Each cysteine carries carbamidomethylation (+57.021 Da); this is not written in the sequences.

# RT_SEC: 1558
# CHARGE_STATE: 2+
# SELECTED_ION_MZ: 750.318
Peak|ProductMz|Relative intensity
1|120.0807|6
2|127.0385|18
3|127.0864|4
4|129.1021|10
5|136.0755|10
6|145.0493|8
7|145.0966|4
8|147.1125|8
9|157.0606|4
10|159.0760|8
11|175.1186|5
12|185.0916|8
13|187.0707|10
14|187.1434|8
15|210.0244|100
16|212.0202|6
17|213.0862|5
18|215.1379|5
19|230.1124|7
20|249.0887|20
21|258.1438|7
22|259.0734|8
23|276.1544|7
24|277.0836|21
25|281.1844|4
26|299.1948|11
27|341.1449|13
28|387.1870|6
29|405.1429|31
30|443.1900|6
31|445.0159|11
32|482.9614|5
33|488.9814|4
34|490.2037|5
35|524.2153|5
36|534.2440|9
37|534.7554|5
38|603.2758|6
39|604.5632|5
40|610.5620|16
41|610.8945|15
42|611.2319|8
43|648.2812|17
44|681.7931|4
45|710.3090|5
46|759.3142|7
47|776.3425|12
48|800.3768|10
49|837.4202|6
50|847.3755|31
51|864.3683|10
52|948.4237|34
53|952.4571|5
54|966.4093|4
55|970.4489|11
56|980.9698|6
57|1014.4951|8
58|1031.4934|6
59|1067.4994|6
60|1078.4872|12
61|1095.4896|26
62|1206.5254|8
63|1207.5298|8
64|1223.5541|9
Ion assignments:
147.1125 → y1 +K
276.1544 → y2 +E
534.2440 → y4 +EE
648.2812 → y5 +N
776.3425 → y6 +Q
847.3755 → y7 +A
948.4237 → y8 +T
1095.4896 → y9 +F
1223.5541 → y10 +Q
277.0836 → b2 +M[+15.9949]E
405.1429 → b3 +Q
129.1021 → y1-H2O
258.1438 → y2-H2O
387.1870 → y3-H2O
759.3142 → y6-NH3
1206.5254 → y10-NH3
603.2758 → y10-H2O++
213.0862 → b2-CH4SO
259.0734 → b2-H2O
341.1449 → b3-CH4SO
249.0887 → a2
443.1900 → internal AQNE
120.0807 → immonium F
1207.5298 → y10-NH3 isotope
Candidates:
#1 M[+15.9949]EQFTAQNEEEK | 0.99
Calculated monoisotopic mass: 1498.6246 Da
Matched intensity: 44%
Bond coverage: 9 of 11
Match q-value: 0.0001
Taxon: Mus musculus
Residues the ladder does not order: M1-E2

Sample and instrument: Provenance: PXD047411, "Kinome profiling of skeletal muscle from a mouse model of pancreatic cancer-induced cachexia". The sample was sourced from Mus musculus. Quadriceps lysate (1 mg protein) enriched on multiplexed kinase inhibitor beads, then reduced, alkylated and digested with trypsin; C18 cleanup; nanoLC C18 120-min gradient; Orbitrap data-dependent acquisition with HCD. Experimental condition: strain: C57BL/6J; material: quadriceps muscle; extract: multiplexed kinase inhibitor bead enrichment. The peptides result from digestion with trypsin. How were the spectra acquired? On Q Exactive HF, using HCD.